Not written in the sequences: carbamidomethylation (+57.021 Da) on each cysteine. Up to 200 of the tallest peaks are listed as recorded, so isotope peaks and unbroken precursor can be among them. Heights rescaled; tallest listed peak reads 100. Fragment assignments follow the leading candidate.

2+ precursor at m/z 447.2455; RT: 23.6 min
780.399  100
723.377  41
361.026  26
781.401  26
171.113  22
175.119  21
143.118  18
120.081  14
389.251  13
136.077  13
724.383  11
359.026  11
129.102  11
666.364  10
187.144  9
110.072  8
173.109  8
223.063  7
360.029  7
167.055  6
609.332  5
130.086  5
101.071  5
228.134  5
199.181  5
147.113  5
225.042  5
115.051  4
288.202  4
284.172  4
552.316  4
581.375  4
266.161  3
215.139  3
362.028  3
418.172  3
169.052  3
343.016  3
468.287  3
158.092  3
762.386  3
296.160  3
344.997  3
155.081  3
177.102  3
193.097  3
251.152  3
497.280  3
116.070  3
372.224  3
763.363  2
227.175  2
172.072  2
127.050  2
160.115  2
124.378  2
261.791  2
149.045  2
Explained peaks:
m/z 115.051: internal-GG
m/z 136.077: immonium Y
m/z 143.118: a2
m/z 158.092: y1-NH3
m/z 171.113: b2
m/z 172.072: internal-GGG
m/z 175.119: y1
m/z 187.144: internal-TI-CO
m/z 215.139: internal-TI
m/z 228.134: b3
m/z 288.202: y2
m/z 372.224: y3-NH3
m/z 389.251: y3
m/z 552.316: y4
m/z 609.332: y5
m/z 666.364: y6
m/z 723.377: y7
m/z 724.383: y7 iso1
m/z 762.386: y8-H2O
m/z 780.399: y8
m/z 781.401: y8 iso1
Candidate peptides:
* LGGGGYTIR (prob. 99%)
Chemical formula: C39H64N12O12
Theoretical neutral mass: 892.4767 Da
Mass error: -0.2 ppm
Explained intensity: 63%
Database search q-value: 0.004
Observed mass: 892.476 Da
Termini: one end was not made by the enzyme
Residues the ladder does not order: none

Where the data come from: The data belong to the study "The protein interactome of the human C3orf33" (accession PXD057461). Sample origin: Homo sapiens. Sample details: strain: U2OS; material: cells; genotype: stable expression of 3xFlag-tagged C3orf33; treatment: anti-Flag affinity purification; medium: DMEM high glucose with 10% FBS; extract: anti-Flag bead eluate (3xFlag peptide competition). The protease here was trypsin. Instrument used: Q Exactive.